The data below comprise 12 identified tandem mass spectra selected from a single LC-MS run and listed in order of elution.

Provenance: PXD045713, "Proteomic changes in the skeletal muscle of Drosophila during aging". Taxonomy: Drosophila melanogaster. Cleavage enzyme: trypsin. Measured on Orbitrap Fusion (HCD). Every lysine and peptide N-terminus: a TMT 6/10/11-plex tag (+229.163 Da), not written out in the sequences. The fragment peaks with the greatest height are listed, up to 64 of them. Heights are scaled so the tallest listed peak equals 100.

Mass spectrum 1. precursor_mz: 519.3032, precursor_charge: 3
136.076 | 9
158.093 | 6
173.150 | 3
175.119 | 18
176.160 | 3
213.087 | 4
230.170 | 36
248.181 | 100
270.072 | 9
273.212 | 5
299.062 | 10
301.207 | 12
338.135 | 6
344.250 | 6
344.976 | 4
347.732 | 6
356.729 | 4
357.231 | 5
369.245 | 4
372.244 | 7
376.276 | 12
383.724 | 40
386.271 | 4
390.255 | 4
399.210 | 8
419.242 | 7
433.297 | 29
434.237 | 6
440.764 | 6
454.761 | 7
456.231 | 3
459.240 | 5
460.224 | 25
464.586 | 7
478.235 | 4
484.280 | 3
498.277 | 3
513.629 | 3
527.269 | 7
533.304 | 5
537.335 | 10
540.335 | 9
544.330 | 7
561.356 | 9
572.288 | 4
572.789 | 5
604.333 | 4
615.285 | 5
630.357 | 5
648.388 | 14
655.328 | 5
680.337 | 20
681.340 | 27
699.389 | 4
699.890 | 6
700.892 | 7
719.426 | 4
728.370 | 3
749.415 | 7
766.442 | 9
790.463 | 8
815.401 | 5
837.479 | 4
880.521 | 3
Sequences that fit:
1. RPAPDAASQGK, 0.99
PTMs: only the fixed ones | Error: -0.4 ppm | Explained intensity: 34% | Cleavages seen: 7 of 10 | Source protein: LP05054p (Dmel\CG3702, Q9VQX6) | Position in protein: 70-80 | Neutral mass: 1554.888 Da
Peak labels: {"376.28": "y1", "433.30": "y2", "561.36": "y3", "648.39": "y4", "719.43": "y5", "790.46": "y6", "386.27": "b1", "766.44": "b5", "383.72": "b5²⁺", "837.48": "b6", "419.24": "b6²⁺", "454.76": "b7²⁺", "498.28": "b8²⁺", "544.33": "y3-NH3", "537.34": "b3-NH3", "749.42": "b5-NH3", "513.63": "precursor-NH3³⁺", "230.17": "tag ion"}

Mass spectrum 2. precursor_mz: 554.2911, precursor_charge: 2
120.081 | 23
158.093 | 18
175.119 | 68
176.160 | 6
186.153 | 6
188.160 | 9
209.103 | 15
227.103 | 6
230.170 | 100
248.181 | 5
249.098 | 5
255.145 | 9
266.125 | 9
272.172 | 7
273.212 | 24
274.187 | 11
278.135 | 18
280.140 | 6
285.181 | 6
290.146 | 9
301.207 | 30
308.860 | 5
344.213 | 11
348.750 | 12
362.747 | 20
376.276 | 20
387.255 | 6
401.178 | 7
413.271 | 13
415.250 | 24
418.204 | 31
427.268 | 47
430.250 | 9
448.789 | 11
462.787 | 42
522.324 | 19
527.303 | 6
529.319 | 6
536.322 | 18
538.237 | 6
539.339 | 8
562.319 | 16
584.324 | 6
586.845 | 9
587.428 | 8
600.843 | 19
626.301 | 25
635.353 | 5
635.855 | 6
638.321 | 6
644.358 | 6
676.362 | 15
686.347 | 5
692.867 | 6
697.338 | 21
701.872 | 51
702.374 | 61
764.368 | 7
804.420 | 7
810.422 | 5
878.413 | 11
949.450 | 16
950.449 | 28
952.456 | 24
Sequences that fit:
1. NAFNQER, 0.95
PTMs: only the fixed ones | Error: +0.4 ppm | Explained intensity: 28% | Cleavages seen: 6 of 6 | Source protein: Dynactin subunit 1 (DCTN1-p150, P13496) | Position in protein: 1135-1141 | Neutral mass: 1106.568 Da
Peak labels: {"175.12": "y1", "764.37": "y6", "344.21": "b1", "415.25": "b2", "562.32": "b3", "676.36": "b4", "804.42": "b5", "158.09": "y1-NH3", "387.26": "a2", "120.08": "immonium F", "230.17": "tag ion"}

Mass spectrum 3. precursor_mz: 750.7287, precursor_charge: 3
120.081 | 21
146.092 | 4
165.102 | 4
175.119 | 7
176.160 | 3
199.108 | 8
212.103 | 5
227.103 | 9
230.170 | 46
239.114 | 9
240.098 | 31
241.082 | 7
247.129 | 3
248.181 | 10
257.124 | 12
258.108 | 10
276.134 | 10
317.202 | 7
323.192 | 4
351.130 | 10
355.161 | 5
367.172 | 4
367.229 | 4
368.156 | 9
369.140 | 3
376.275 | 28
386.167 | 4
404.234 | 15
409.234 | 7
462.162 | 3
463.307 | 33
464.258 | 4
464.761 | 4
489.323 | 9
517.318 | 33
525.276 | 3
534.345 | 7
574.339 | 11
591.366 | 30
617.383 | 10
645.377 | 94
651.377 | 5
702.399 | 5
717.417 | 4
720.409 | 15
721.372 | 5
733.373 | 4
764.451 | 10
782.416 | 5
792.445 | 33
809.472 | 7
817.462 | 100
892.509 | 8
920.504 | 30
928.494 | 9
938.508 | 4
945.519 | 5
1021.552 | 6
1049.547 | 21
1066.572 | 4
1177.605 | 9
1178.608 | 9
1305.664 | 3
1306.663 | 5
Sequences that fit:
1. SSLQFQEQQQPEQSK, 0.99
PTMs: only the fixed ones | Error: -2.3 ppm | Explained intensity: 85% | Cleavages seen: 14 of 14 | Source protein: RNA-directed DNA polymerase (ORF, Q94885) | Position in protein: 122-136 | Neutral mass: 2249.164 Da
Peak labels: {"376.28": "y1", "463.31": "y2", "591.37": "y3", "720.41": "y4", "817.46": "y5", "409.23": "y5²⁺", "945.52": "y6", "317.20": "b1", "404.23": "b2", "517.32": "b3", "645.38": "b4", "792.45": "b5", "920.50": "b6", "1049.55": "b7", "1177.61": "b8", "1305.66": "b9", "574.34": "y3-NH3", "702.40": "y4-H2O", "928.49": "y6-NH3", "464.26": "y6-H2O²⁺", "489.32": "a3", "617.38": "a4", "764.45": "a5", "892.51": "a6", "1021.55": "a7", "199.11": "internal-PE-CO", "227.10": "internal-PE", "240.10": "internal-QE-H2O", "257.12": "internal-QQ", "258.11": "internal-QE", "276.13": "internal-QF", "355.16": "internal-QPE", "368.16": "internal-QEQ-H2O", "386.17": "internal-QEQ", "120.08": "immonium F", "230.17": "tag ion", "464.76": "y6-H2O²⁺ iso1", "1178.61": "b8 iso1", "1306.66": "b9 iso1"}

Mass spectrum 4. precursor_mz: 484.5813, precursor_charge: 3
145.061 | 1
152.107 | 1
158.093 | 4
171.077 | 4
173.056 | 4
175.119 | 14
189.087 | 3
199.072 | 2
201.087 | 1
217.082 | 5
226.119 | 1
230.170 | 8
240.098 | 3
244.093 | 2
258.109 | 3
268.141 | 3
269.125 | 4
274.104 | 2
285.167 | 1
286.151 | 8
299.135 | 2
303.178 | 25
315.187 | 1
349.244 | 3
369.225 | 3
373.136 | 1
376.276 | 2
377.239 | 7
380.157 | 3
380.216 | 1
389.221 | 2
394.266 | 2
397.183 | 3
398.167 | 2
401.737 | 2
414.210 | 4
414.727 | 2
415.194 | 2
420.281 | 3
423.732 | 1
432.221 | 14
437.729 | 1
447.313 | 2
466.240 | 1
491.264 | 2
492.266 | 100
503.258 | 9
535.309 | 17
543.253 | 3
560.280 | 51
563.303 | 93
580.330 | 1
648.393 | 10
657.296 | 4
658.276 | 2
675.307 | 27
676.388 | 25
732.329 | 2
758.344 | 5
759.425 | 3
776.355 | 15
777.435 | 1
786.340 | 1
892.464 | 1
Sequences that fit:
1. FDALTDGAEQR, 0.99
PTMs: only the fixed ones | Error: -2.4 ppm | Explained intensity: 90% | Cleavages seen: 10 of 10 | Source protein: Short stop, isoform H (shot, A1Z9J3) | Position in protein: 6642-6652 | Neutral mass: 1450.722 Da
Peak labels: {"175.12": "y1", "303.18": "y2", "432.22": "y3", "503.26": "y4", "560.28": "y5", "675.31": "y6", "776.36": "y7", "377.24": "b1", "492.27": "b2", "563.30": "b3", "676.39": "b4", "777.44": "b5", "892.46": "b6", "158.09": "y1-NH3", "285.17": "y2-H2O", "286.15": "y2-NH3", "414.21": "y3-H2O", "415.19": "y3-NH3", "543.25": "y5-NH3", "657.30": "y6-H2O", "658.28": "y6-NH3", "758.34": "y7-H2O", "759.43": "b5-H2O", "349.24": "a1", "535.31": "a3", "648.39": "a4", "145.06": "internal-DG-CO", "173.06": "internal-DG", "189.09": "internal-TD-CO", "199.07": "internal-TD-H2O", "201.09": "internal-AE", "217.08": "internal-TD", "240.10": "internal-EQ-H2O", "244.09": "internal-DGA", "258.11": "internal-EQ", "274.10": "internal-TDG", "373.14": "internal-DGAE", "230.17": "tag ion"}

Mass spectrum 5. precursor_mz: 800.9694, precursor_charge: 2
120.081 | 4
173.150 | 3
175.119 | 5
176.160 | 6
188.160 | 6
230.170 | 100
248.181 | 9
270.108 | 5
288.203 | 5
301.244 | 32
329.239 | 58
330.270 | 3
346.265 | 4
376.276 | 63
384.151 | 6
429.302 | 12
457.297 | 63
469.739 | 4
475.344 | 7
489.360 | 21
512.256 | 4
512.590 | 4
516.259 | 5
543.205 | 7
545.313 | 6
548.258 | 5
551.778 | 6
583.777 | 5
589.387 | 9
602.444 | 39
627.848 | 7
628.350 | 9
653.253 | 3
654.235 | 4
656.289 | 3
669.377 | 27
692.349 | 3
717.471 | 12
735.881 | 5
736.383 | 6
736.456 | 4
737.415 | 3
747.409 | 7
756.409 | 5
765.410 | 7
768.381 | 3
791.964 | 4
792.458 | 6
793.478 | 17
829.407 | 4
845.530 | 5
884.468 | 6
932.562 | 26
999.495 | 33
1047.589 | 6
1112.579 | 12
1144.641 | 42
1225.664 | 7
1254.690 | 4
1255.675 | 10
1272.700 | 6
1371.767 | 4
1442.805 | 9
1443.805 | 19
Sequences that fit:
1. VQPDSQDLLK, 0.99
PTMs: only the fixed ones | Error: +0.3 ppm | Explained intensity: 75% | Cleavages seen: 9 of 9 | Source protein: asparagine--tRNA ligase (AsnRS-m, Q7JZR5) | Position in protein: 179-188 | Neutral mass: 1599.924 Da
Peak labels: {"376.28": "y1", "489.36": "y2", "602.44": "y3", "717.47": "y4", "845.53": "y5", "932.56": "y6", "1047.59": "y7", "1144.64": "y8", "1272.70": "y9", "329.24": "b1", "457.30": "b2", "669.38": "b4", "756.41": "b5", "884.47": "b6", "999.50": "b7", "1112.58": "b8", "1225.66": "b9", "1254.69": "y9-H2O", "1255.68": "y9-NH3", "627.85": "y9-H2O²⁺", "301.24": "a1", "429.30": "a2", "791.96": "precursor-H2O²⁺", "792.46": "precursor-NH3²⁺", "543.21": "internal-PDSQD", "656.29": "internal-PDSQDL", "230.17": "tag ion", "628.35": "y9-H2O²⁺ iso1"}

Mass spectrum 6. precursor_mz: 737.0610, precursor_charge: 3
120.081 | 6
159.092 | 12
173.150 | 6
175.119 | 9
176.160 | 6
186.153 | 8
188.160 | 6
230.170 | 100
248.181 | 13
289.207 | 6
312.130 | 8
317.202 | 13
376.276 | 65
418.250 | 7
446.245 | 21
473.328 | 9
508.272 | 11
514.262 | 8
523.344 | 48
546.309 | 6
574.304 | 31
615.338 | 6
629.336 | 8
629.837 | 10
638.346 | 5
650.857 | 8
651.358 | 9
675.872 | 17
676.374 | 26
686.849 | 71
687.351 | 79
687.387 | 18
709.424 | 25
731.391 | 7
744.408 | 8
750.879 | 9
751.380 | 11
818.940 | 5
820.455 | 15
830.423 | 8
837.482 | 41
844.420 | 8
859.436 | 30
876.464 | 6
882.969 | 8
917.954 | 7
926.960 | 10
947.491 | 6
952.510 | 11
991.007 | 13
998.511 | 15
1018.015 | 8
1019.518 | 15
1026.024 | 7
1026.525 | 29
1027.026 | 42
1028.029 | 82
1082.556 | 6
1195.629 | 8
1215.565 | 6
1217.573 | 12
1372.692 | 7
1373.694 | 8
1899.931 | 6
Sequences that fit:
1. SEQLGDRLEDQWFK, 0.99
PTMs: only the fixed ones | Error: +1.4 ppm | Explained intensity: 66% | Cleavages seen: 12 of 13 | Neutral mass: 2208.161 Da
Peak labels: {"376.28": "y1", "523.34": "y2", "709.42": "y3", "837.48": "y4", "952.51": "y5", "675.87": "y8²⁺", "317.20": "b1", "446.25": "b2", "574.30": "b3", "687.39": "b4", "744.41": "b5", "859.44": "b6", "508.27": "b7²⁺", "629.34": "b9²⁺", "1372.69": "b10", "686.85": "b10²⁺", "750.88": "b11²⁺", "820.46": "y4-NH3", "998.51": "b7-NH3", "289.21": "a1", "418.25": "a2", "546.31": "a3", "731.39": "precursor-NH3³⁺", "514.26": "internal-DRLE", "120.08": "immonium F", "159.09": "immonium W", "230.17": "tag ion", "629.84": "b9²⁺ iso1", "676.37": "y8²⁺ iso1", "687.35": "b10²⁺ iso1", "751.38": "b11²⁺ iso1", "1373.69": "b10 iso1"}

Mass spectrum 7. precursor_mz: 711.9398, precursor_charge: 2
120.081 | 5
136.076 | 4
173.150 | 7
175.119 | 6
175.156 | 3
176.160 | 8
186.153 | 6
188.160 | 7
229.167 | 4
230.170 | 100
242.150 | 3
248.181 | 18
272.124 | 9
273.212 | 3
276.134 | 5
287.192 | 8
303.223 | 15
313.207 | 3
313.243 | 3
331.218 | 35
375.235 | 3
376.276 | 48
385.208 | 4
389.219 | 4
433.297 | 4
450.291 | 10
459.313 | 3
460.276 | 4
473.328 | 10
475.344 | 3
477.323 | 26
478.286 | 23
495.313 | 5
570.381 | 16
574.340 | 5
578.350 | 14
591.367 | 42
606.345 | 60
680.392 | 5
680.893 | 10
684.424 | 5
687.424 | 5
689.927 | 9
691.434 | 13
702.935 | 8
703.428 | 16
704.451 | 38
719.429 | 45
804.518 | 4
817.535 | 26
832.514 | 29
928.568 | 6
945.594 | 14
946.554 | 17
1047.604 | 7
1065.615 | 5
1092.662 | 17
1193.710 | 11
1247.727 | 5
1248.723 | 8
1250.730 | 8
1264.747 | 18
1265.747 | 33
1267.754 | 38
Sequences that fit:
1. TFQLLNTK, 0.99
PTMs: only the fixed ones | Error: +0.2 ppm | Explained intensity: 69% | Cleavages seen: 7 of 7 | Source protein: Uncharacterized protein, isoform D (Dmel\CG2698, A0A0B4K6B9) | Position in protein: 859-866 | Neutral mass: 1421.865 Da
Peak labels: {"376.28": "y1", "477.32": "y2", "591.37": "y3", "704.45": "y4", "817.54": "y5", "945.59": "y6", "1092.66": "y7", "331.22": "b1", "478.29": "b2", "606.35": "b3", "719.43": "b4", "832.51": "b5", "946.55": "b6", "1047.60": "b7", "459.31": "y2-H2O", "574.34": "y3-NH3", "687.42": "y4-NH3", "928.57": "y6-NH3", "460.28": "b2-H2O", "303.22": "a1", "450.29": "a2", "578.35": "a3", "691.43": "a4", "804.52": "a5", "702.94": "precursor-H2O²⁺", "703.43": "precursor-NH3²⁺", "242.15": "internal-QL", "276.13": "internal-FQ", "389.22": "internal-FQL", "120.08": "immonium F", "230.17": "tag ion"}

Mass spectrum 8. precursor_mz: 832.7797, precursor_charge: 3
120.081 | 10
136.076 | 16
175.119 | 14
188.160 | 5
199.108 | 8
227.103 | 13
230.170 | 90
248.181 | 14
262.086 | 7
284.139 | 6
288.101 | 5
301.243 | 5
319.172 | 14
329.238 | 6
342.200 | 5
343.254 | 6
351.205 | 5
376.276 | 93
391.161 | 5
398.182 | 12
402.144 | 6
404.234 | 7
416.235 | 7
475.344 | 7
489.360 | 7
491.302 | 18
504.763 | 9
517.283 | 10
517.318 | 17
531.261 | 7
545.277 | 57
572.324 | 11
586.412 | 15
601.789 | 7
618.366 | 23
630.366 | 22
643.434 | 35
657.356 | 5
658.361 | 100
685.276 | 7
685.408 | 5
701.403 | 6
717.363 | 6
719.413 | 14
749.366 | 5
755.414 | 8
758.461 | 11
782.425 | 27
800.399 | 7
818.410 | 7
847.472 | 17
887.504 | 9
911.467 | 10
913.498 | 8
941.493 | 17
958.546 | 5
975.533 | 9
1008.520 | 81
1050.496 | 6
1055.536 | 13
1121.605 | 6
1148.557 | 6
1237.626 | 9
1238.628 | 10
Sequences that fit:
1. SSITTQQFDLSTAEDGPIK, 0.99
PTMs: only the fixed ones | Error: +0.5 ppm | Explained intensity: 39% | Cleavages seen: 14 of 18 | Source protein: EG:86E4.5 protein (Ocrl, O46094) | Position in protein: 102-120 | Neutral mass: 2495.317 Da
Peak labels: {"376.28": "y1", "489.36": "y2", "586.41": "y3", "643.43": "y4", "758.46": "y5", "887.50": "y6", "958.55": "y7", "404.23": "b2", "517.32": "b3", "618.37": "b4", "719.41": "b5", "847.47": "b6", "975.53": "b7", "1237.63": "b9", "701.40": "b5-H2O", "391.16": "internal-QFD", "120.08": "immonium F", "230.17": "tag ion", "1238.63": "b9 iso1"}

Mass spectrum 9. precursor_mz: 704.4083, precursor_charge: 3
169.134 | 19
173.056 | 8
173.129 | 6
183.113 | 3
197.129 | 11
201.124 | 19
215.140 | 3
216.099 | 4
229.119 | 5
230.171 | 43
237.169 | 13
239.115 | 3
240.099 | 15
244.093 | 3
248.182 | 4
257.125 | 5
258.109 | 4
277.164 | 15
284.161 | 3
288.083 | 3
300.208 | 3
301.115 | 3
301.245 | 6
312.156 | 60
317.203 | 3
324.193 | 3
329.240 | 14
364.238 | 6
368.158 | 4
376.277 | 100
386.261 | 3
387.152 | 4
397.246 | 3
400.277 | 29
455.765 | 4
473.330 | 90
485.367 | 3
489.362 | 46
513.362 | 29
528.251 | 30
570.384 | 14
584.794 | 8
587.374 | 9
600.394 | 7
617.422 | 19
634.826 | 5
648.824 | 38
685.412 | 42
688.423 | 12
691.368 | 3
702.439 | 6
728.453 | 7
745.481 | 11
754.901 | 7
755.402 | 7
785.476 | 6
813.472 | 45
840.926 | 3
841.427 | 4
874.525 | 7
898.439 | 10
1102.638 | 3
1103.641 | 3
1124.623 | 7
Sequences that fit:
1. VAIGDQPVDIEQQIK, 0.99
PTMs: only the fixed ones | Error: -0.4 ppm | Explained intensity: 65% | Cleavages seen: 13 of 14 | Neutral mass: 2110.203 Da
Peak labels: {"376.28": "y1", "489.36": "y2", "617.42": "y3", "745.48": "y4", "874.53": "y5", "1102.64": "y7", "329.24": "b1", "400.28": "b2", "513.36": "b3", "570.38": "b4", "685.41": "b5", "813.47": "b6", "1124.62": "b9", "600.39": "y3-NH3", "728.45": "y4-NH3", "301.25": "a1", "485.37": "a3", "785.48": "a6", "169.13": "internal-PV-CO", "173.06": "internal-GD", "197.13": "internal-PV", "201.12": "internal-DI-CO", "216.10": "internal-DQ-CO", "229.12": "internal-DI", "240.10": "internal-EQ-H2O", "244.09": "internal-DQ", "257.13": "internal-QQ", "258.11": "internal-EQ", "301.12": "internal-GDQ", "312.16": "internal-PVD", "230.17": "tag ion", "1103.64": "y7 iso1"}

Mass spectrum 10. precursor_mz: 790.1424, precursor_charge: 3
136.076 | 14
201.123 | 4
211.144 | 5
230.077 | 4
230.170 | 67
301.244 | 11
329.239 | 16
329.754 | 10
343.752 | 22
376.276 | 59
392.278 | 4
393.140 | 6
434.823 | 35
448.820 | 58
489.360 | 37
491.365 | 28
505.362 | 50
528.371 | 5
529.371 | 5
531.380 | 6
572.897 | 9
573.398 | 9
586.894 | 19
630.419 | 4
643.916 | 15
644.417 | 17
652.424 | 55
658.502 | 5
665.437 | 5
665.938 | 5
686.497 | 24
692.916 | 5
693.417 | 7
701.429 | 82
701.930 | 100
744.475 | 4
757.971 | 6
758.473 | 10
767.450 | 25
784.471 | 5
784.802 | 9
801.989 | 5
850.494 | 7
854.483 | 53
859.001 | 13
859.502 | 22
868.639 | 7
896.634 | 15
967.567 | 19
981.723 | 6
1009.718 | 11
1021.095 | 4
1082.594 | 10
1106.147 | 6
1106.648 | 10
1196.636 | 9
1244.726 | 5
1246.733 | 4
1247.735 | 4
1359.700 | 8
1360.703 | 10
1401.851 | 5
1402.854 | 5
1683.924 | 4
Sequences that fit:
1. VKPLIYNDLSDYLK, 0.99
PTMs: only the fixed ones | Error: +1.3 ppm | Explained intensity: 85% | Cleavages seen: 13 of 13 | Source protein: Putative thrombospondin (Tsp, Q968S4) | Position in protein: 1040-1053 | Neutral mass: 2367.405 Da
Peak labels: {"376.28": "y1", "489.36": "y2", "652.42": "y3", "767.45": "y4", "854.48": "y5", "967.57": "y6", "1082.59": "y7", "1196.64": "y8", "1359.70": "y9", "329.24": "b1", "686.50": "b2", "343.75": "b2²⁺", "392.28": "b3²⁺", "896.63": "b4", "448.82": "b4²⁺", "1009.72": "b5", "505.36": "b5²⁺", "586.89": "b6²⁺", "643.92": "b7²⁺", "1401.85": "b8", "701.43": "b8²⁺", "757.97": "b9²⁺", "859.00": "b11²⁺", "692.92": "b8-NH3²⁺", "850.49": "b11-NH3²⁺", "301.24": "a1", "658.50": "a2", "868.64": "a4", "981.72": "a5", "784.47": "precursor-NH3³⁺", "201.12": "internal-LS", "211.14": "internal-PL", "230.08": "internal-ND", "393.14": "internal-YND", "136.08": "immonium Y", "230.17": "tag ion", "644.42": "b7²⁺ iso1", "693.42": "b8-NH3²⁺ iso1", "701.93": "b8²⁺ iso1", "758.47": "b9²⁺ iso1", "784.80": "precursor-NH3³⁺ iso1", "859.50": "b11²⁺ iso1", "1360.70": "y9 iso1", "1402.85": "b8 iso1"}

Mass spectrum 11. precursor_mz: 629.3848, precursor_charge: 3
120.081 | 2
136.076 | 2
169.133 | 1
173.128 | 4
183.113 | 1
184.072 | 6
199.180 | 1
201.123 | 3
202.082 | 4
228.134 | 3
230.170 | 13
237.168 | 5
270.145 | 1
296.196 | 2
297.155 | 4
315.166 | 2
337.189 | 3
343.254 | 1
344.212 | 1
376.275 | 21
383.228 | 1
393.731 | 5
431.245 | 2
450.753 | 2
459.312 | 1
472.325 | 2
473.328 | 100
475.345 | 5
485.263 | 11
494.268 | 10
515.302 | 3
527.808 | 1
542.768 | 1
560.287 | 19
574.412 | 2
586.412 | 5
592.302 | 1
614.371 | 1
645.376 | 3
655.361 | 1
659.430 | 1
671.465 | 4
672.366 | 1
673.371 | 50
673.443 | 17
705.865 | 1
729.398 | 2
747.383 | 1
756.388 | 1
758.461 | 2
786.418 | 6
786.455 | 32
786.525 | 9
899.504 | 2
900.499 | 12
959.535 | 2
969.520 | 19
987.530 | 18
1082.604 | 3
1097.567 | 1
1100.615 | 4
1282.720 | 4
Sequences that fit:
1. NSELINSLLSLPK, 0.99
PTMs: only the fixed ones | Error: +1.9 ppm | Explained intensity: 82% | Cleavages seen: 12 of 12 | Source protein: Protein PDF (Pdf, O96690) | Position in protein: 83-95 | Neutral mass: 1885.133 Da
Peak labels: {"376.28": "y1", "473.33": "y2", "237.17": "y2²⁺", "586.41": "y3", "673.44": "y4", "786.53": "y5", "344.21": "b1", "431.25": "b2", "560.29": "b3", "673.37": "b4", "786.46": "b5", "900.50": "b6", "987.53": "b7", "1100.62": "b8", "655.36": "b4-H2O", "969.52": "b7-H2O", "1082.60": "b8-H2O", "1282.72": "b10-H2O", "645.38": "a4", "758.46": "a5", "959.54": "a7", "173.13": "internal-SL-CO", "183.11": "internal-SL-H2O", "184.07": "internal-NS-H2O", "201.12": "internal-SL", "202.08": "internal-NS", "228.13": "internal-IN", "297.16": "internal-INS-H2O", "315.17": "internal-INS", "230.17": "tag ion"}

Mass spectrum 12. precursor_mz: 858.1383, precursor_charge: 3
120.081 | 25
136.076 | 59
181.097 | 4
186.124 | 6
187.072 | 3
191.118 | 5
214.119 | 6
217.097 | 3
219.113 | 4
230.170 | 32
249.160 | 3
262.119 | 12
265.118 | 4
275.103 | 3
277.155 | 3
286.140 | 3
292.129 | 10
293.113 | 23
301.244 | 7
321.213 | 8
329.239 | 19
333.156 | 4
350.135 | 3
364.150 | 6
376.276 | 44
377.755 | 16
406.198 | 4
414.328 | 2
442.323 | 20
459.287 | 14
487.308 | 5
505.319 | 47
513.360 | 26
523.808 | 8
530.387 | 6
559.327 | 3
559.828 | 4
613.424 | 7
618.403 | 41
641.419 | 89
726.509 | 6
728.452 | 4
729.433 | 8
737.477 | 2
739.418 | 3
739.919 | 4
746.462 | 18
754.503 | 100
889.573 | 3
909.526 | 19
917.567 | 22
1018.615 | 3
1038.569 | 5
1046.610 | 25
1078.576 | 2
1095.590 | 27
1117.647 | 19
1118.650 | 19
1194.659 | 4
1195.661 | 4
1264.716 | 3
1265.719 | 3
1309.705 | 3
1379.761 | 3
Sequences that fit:
1. VIAQLYEAFNVGEYQLEK, 0.99
PTMs: only the fixed ones | Error: -2.3 ppm | Explained intensity: 91% | Cleavages seen: 17 of 17 | Source protein: Calcium uniporter protein, mitochondrial (MCU, Q8IQ70) | Position in protein: 181-198 | Neutral mass: 2571.393 Da
Peak labels: {"376.28": "y1", "505.32": "y2", "618.40": "y3", "746.46": "y4", "909.53": "y5", "1038.57": "y6", "1095.59": "y7", "1194.66": "y8", "329.24": "b1", "442.32": "b2", "513.36": "b3", "641.42": "b4", "754.50": "b5", "917.57": "b6", "1046.61": "b7", "1117.65": "b8", "1264.72": "b9", "487.31": "y2-H2O", "728.45": "y4-H2O", "729.43": "y4-NH3", "737.48": "b5-NH3", "301.24": "a1", "414.33": "a2", "613.42": "a4", "726.51": "a5", "889.57": "a6", "1018.62": "a7", "186.12": "internal-NV-CO", "187.07": "internal-GE", "191.12": "internal-AF-CO", "214.12": "internal-NV", "219.11": "internal-AF", "249.16": "internal-LY-CO", "262.12": "internal-FN", "265.12": "internal-YE-CO", "275.10": "internal-YE-H2O", "277.16": "internal-LY", "286.14": "internal-VGE", "292.13": "internal-YQ", "293.11": "internal-YE", "333.16": "internal-AFN", "350.14": "internal-GEY", "364.15": "internal-YEA", "406.20": "internal-LYE", "120.08": "immonium F", "136.08": "immonium Y", "230.17": "tag ion", "1118.65": "b8 iso1", "1195.66": "y8 iso1", "1265.72": "b9 iso1"}